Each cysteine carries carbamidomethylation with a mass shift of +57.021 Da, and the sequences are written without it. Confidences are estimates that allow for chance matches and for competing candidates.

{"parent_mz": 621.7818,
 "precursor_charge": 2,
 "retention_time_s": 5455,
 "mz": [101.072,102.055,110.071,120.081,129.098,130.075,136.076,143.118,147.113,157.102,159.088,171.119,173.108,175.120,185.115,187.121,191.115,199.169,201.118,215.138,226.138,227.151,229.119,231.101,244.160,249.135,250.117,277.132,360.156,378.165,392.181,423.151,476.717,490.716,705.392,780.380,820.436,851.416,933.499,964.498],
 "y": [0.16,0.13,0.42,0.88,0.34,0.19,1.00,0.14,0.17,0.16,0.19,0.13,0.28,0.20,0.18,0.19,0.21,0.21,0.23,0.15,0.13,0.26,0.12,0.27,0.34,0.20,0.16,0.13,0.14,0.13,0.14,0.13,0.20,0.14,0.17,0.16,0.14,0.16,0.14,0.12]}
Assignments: 102.055 = E immonium; 110.071 = H immonium; 120.081 = F immonium; 490.716 = b9²⁺
ID: GDLSGHFEHLM
P(correct): 30%
Neutral mass: 1241.549 Da

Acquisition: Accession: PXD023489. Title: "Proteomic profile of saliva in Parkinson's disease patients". Sample organism: Homo sapiens. The study asks whether the salivary proteome differs between Parkinson's disease patients and age- and sex-matched healthy controls, as a potential source of biomarkers. Saliva from 24 patients and 15 controls was analysed by label-free LC-MS/MS, and upstream regulators were predicted. The sample: material: saliva. Proteins were cut into peptides with trypsin. Instrument = Q Exactive.